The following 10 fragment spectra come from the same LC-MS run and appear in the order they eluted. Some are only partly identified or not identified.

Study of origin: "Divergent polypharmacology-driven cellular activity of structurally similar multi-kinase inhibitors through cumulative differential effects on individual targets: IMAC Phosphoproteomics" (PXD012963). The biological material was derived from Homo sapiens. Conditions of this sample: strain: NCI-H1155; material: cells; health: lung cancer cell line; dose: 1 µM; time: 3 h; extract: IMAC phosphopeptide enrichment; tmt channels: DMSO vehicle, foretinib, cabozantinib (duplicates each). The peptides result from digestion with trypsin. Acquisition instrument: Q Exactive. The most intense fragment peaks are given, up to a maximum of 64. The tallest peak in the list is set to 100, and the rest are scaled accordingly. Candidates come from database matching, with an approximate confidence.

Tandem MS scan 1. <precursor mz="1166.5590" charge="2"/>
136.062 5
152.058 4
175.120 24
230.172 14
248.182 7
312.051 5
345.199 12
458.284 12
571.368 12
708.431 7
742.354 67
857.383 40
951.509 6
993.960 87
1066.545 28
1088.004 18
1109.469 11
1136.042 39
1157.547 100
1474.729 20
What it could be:
1. (tmt)-DLLHNEDRHDDYFQER at M+1 (0.99)
What each peak is: 175.12 y1, 230.17 cleaved tag, 345.20 b1, 458.28 b2, 571.37 b3, 708.43 b4, 742.35 y5, 857.38 y6, 951.51 b6, 993.96 y15²⁺, 1066.55 b7, 1109.47 y8, 1157.55 precursor-NH3²⁺, 1474.73 b10

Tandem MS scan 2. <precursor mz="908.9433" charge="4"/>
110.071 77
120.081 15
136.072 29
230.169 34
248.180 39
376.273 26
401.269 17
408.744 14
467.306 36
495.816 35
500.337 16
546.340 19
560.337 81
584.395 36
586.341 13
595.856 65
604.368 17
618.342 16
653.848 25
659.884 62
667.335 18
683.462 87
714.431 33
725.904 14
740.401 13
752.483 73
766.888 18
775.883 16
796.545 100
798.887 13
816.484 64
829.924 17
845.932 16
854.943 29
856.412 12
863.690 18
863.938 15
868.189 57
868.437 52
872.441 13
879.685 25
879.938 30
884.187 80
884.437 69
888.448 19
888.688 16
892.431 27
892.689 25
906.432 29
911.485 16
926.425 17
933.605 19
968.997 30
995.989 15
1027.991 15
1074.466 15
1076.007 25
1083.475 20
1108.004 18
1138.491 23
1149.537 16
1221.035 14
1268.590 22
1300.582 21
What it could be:
1. [+229.1629]-LGLAVIHGEAQC[+58.0055]TELDMDDGRHS[+79.9663]PPM[+15.9949]VK[+229.1629] at M+1 (0.90)
What each peak is: 110.07 immonium H, 230.17 cleaved tag, 376.27 y1, 408.74 y5²⁺, 467.31 b7²⁺, 495.82 b8²⁺, 560.34 b9²⁺, 584.40 b4, 595.86 b10²⁺, 604.37 y3-H2O, 618.34 y9-H3PO4²⁺, 659.88 b11²⁺, 667.34 y9²⁺, 683.46 b5, 752.48 y5-CH4SO, 796.55 b6, 798.89 y12-H3PO4²⁺, 816.48 y5, 856.41 y13-H3PO4²⁺, 884.19 precursor-H3PO4⁴⁺, 884.44 precursor-H3PO4⁴⁺ M+1, 892.69 precursor-CH4SO⁴⁺, 933.61 b7, 1027.99 y16-H3PO4²⁺

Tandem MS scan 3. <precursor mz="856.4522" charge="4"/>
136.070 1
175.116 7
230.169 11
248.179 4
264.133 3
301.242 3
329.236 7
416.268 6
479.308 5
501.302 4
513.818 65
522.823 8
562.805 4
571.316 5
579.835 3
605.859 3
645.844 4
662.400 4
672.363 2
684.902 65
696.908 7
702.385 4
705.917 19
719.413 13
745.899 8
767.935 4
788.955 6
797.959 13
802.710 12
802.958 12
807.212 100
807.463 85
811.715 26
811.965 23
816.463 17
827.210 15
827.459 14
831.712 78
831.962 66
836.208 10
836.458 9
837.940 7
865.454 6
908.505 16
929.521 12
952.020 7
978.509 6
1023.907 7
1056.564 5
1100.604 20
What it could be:
1. (tmt)-VSPSK(tmt)S(ph)PSLSPSPPS(ph)PLEK(tmt)TPLGER at M+1 (0.95)
What each peak is: 175.12 y1, 230.17 cleaved tag, 301.24 a1, 329.24 b1, 416.27 b2, 479.31 b5²⁺, 513.82 b6-H3PO4²⁺, 562.81 b6²⁺, 571.32 y5, 579.84 y8²⁺, 605.86 b8-H3PO4²⁺, 645.84 b8-H2O²⁺, 662.40 b9-H3PO4²⁺, 672.36 y6, 684.90 y10²⁺, 702.39 b9-H2O²⁺, 705.92 b10-H3PO4²⁺, 719.41 y11-H3PO4²⁺, 745.90 b10-H2O²⁺, 767.94 y12-H3PO4²⁺, 797.96 b12-H3PO4²⁺, 816.46 y13-H3PO4²⁺, 831.71 precursor-H3PO4⁴⁺, 831.96 precursor-H3PO4⁴⁺ M+1, 837.94 b12-H2O²⁺, 865.45 y13²⁺, 908.51 y15-H3PO4²⁺, 952.02 y16-H3PO4²⁺, 978.51 b15-H3PO4²⁺, 1100.60 y19-H3PO4²⁺

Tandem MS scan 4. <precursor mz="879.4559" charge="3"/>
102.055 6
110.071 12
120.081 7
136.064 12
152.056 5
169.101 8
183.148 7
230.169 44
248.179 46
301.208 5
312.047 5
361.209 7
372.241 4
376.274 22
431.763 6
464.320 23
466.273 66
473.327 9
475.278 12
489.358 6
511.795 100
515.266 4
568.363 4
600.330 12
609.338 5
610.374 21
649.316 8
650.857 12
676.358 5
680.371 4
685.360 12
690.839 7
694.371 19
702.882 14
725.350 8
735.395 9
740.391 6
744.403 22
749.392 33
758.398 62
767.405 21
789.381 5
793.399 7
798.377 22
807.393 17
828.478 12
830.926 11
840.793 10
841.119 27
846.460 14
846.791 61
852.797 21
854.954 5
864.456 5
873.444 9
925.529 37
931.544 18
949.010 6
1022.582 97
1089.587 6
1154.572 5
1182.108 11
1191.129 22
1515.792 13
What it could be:
1. (tmt)-MGSK(tmt)S(ph)PGNTSQPPAFFSK(tmt) at M+1 (0.98)
What each peak is: 120.08 immonium F, 230.17 cleaved tag, 361.21 b1, 376.27 y1, 431.76 b4²⁺, 466.27 b5-H3PO4²⁺, 511.80 y7²⁺, 515.27 b5²⁺, 600.33 b8-H3PO4²⁺, 610.37 y3, 649.32 b8²⁺, 650.86 b9-H3PO4²⁺, 690.84 b9-H2O²⁺, 694.37 b10-H3PO4²⁺, 758.40 b11-H3PO4²⁺, 798.38 b11-H2O²⁺, 807.39 b11²⁺, 828.48 y5, 846.46 precursor-H3PO4³⁺, 846.79 precursor-H3PO4³⁺ M+1, 873.44 precursor-NH3³⁺, 925.53 y6, 931.54 b5-H3PO4, 1022.58 y7, 1515.79 b11-H3PO4

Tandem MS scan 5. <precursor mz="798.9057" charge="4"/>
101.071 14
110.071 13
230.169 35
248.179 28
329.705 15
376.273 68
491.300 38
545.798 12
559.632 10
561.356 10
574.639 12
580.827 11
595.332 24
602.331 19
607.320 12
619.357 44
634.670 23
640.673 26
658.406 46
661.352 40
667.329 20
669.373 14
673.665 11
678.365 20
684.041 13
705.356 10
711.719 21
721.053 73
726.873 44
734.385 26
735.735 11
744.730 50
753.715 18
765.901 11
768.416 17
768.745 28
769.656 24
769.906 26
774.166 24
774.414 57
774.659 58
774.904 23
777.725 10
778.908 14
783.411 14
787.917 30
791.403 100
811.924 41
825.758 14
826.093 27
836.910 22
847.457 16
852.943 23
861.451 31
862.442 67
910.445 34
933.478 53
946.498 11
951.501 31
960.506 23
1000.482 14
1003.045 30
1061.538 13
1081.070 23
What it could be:
1. (tmt)-AS(ph)SLLSRFSREEFPTLQAAGDQDK(tmt) at M+1 (0.55)
2. (tmt)-ASS(ph)LLSRFSREEFPTLQAAGDQDK(tmt) at M+1 (0.40)
The fragments leave the site open.
What each peak is, assuming the first: 101.07 immonium Q, 230.17 cleaved tag, 376.27 y1, 491.30 y2, 580.83 b9-H3PO4²⁺, 602.33 y3-NH3, 619.36 y3, 734.39 y4, 753.72 b17³⁺, 774.17 precursor-H3PO4⁴⁺, 774.41 precursor-H3PO4⁴⁺ M+1, 774.66 precursor-H3PO4⁴⁺ M+2, 774.90 precursor-H3PO4⁴⁺ M+3, 787.92 b12-H3PO4²⁺, 791.40 y5, 836.91 b12²⁺, 861.45 b13-H3PO4²⁺, 862.44 y6, 910.45 b13²⁺, 933.48 y7, 960.51 b15-H3PO4²⁺, 1000.48 b15-H2O²⁺, 1061.54 y8, 1081.07 b17-H3PO4²⁺

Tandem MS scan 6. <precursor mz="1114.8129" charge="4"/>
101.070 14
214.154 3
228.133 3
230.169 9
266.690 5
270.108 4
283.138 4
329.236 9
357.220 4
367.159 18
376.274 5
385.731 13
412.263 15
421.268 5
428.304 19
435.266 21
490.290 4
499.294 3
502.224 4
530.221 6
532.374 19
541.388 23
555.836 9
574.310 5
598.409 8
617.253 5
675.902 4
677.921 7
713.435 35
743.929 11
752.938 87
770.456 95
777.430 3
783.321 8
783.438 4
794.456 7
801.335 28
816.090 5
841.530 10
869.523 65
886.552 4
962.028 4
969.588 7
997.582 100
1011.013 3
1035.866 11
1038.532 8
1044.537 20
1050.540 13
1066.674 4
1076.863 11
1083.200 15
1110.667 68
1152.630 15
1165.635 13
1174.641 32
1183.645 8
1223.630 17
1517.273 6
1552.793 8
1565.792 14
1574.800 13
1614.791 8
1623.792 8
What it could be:
1. (tmt)-VVLGDGVQLPPGDYSTT(ph)PGGTLFSTT(ph)PGGTRIIYDRK(tmt) at M+2 (0.50)
2. (tmt)-VVLGDGVQLPPGDYS(ph)TTPGGTLFSTT(ph)PGGTRIIYDRK(tmt) at M+2 (0.20)
3. (tmt)-VVLGDGVQLPPGDY(ph)STTPGGTLFSTT(ph)PGGTRIIYDRK(tmt) at M+2 (0.10)
4. another sequence or form (0.20)
The fragments leave the site open.
What each peak is, assuming the first: 101.07 immonium Q, 228.13 internal VQ, 230.17 cleaved tag, 266.69 y2²⁺, 270.11 internal PGD, 329.24 b1, 367.16 internal PPGD, 376.27 y1, 428.30 b2, 530.22 internal PPGDY, 532.37 y2, 541.39 b3, 598.41 b4, 617.25 internal PPGDYS, 675.90 y9²⁺, 713.44 b5, 743.93 y11-H2O²⁺, 752.94 y11²⁺, 770.46 b6, 794.46 y12-H3PO4²⁺, 816.09 y20³⁺, 841.53 a7, 869.52 b7, 962.03 y15-H3PO4²⁺, 969.59 a8, 997.58 b8, 1011.01 y15²⁺, 1110.67 b9, 1174.64 y20-H3PO4²⁺, 1223.63 y20²⁺, 1623.79 y28-H3PO4²⁺

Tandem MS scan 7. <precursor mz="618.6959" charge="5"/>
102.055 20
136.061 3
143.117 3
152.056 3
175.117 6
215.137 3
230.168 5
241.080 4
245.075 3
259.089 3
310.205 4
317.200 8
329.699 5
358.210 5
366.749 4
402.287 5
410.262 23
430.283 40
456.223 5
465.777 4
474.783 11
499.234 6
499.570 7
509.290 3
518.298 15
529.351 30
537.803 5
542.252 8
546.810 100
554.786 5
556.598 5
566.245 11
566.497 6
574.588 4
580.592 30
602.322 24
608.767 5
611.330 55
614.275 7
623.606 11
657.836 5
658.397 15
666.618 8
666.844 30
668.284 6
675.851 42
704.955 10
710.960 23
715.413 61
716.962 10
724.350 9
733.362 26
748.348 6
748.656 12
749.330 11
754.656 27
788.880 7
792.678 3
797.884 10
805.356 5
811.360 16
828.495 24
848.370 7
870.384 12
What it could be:
1. (tmt)-SIVEGIIEEEEEDEEGSESISK(tmt)R with a calcium ion in place of two protons (+37.947 Da) (unlocalised) (0.90)
What each peak is: 102.06 immonium E, 175.12 y1, 230.17 cleaved tag, 241.08 internal EE-H2O, 245.08 internal ED, 259.09 internal EE, 310.21 y3²⁺, 317.20 b1, 366.75 y4²⁺, 402.29 a2, 410.26 y5²⁺, 430.28 b2, 465.78 y6-H2O²⁺, 474.78 y6²⁺, 509.29 y7-H2O²⁺, 518.30 y7²⁺, 529.35 b3, 537.80 y8-H2O²⁺, 546.81 y8²⁺, 602.32 y9-H2O²⁺, 611.33 y9²⁺, 658.40 b4, 666.84 y10-H2O²⁺, 675.85 y10²⁺, 715.41 b5, 716.96 y16³⁺, 733.36 y11²⁺, 754.66 y17³⁺, 788.88 y12-H2O²⁺, 797.88 y12²⁺, 811.36 y19³⁺, 828.50 b6

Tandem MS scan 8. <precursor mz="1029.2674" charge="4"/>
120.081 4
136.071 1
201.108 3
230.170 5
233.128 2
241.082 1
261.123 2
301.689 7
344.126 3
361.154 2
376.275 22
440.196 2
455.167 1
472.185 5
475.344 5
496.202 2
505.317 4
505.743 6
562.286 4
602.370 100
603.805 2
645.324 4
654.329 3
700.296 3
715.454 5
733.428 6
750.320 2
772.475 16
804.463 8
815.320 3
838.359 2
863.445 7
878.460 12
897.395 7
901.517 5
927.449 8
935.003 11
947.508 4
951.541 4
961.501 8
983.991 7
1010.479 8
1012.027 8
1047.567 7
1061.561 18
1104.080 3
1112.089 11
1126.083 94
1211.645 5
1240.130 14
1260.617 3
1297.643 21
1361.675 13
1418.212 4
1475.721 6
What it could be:
1. [+229.1629]-C[+58.0055]SEGSFLLTTFPRPVTVEPM[+15.9949]DQLDDEEGLPEK[+229.1629] at M+2 (0.55)
2. another sequence or form (0.45)
What each peak is: 120.08 immonium F, 230.17 cleaved tag, 301.69 y3²⁺, 376.28 y1, 505.32 y2, 602.37 y3, 715.45 y4, 772.48 y5, 901.52 y6, 1260.62 y9

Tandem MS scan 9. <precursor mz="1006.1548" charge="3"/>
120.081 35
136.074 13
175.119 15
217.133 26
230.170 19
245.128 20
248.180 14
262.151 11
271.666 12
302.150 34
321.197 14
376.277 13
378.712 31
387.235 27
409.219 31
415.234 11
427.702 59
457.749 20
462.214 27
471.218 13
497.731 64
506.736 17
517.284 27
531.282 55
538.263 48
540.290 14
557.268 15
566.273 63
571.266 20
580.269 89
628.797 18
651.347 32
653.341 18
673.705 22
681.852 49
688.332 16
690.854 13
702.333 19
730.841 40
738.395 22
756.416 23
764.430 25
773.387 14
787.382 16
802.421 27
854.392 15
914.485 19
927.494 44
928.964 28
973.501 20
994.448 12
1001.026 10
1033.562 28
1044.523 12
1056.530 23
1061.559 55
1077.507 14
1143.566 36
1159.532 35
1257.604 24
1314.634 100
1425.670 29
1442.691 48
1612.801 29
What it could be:
1. (tmt)-S(ph)RSVDSAFPFGLQGNSEYLIEFSR at M+1 (0.55)
2. (tmt)-SRS(ph)VDSAFPFGLQGNSEYLIEFSR at M+1 (0.40)
The fragments leave the site open.
What each peak is, assuming the first: 120.08 immonium F, 136.07 immonium Y, 175.12 y1, 230.17 cleaved tag, 245.13 y2-NH3, 262.15 y2, 271.67 b3-H3PO4²⁺, 302.15 internal PFG, 321.20 b4-H3PO4²⁺, 378.71 b5-H3PO4²⁺, 409.22 y3, 415.23 internal PFGL, 427.70 b5²⁺, 457.75 b7-H3PO4²⁺, 462.21 b6-H2O²⁺, 471.22 b6²⁺, 497.73 b7-H2O²⁺, 506.74 b7²⁺, 531.28 b8-H3PO4²⁺, 538.26 y4, 571.27 b8-H2O²⁺, 580.27 b8²⁺, 628.80 b9²⁺, 651.35 y5, 653.34 b10-H3PO4²⁺, 681.85 b11-H3PO4²⁺, 702.33 b10²⁺, 730.84 b11²⁺, 738.40 b12-H3PO4²⁺, 756.42 b5-H3PO4, 764.43 y6, 787.38 b12²⁺, 802.42 b13-H3PO4²⁺, 854.39 b5, 914.49 b7-H3PO4, 927.49 y7, 928.96 y16²⁺, 994.45 b7-H2O, 1056.53 y8, 1061.56 b8-H3PO4, 1143.57 y9, 1159.53 b8, 1257.60 y10, 1314.63 y11, 1425.67 y12-NH3, 1442.69 y12, 1612.80 y14

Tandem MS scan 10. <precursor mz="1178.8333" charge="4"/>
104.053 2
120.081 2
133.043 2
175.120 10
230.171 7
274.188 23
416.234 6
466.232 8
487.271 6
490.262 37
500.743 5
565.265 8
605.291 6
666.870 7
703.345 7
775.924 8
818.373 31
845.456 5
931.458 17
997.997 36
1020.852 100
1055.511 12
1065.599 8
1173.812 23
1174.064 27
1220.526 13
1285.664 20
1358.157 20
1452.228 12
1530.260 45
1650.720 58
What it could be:
1. [+229.1629]-GEASEDLC[+58.0055]EMALDPELLLLRDDGEEEFAGAK[+229.1629]LEDSEVR at M+2 (0.90)
What each peak is: 104.05 immonium M, 120.08 immonium F, 175.12 y1, 230.17 cleaved tag, 274.19 y2, 416.23 b2, 487.27 b3, 490.26 y4, 605.29 y5, 666.87 y10²⁺, 703.35 b5, 775.92 y12²⁺, 818.37 b6, 931.46 b7, 998.00 y16²⁺, 1055.51 y17²⁺, 1173.81 precursor-H2O⁴⁺, 1174.06 precursor-NH3⁴⁺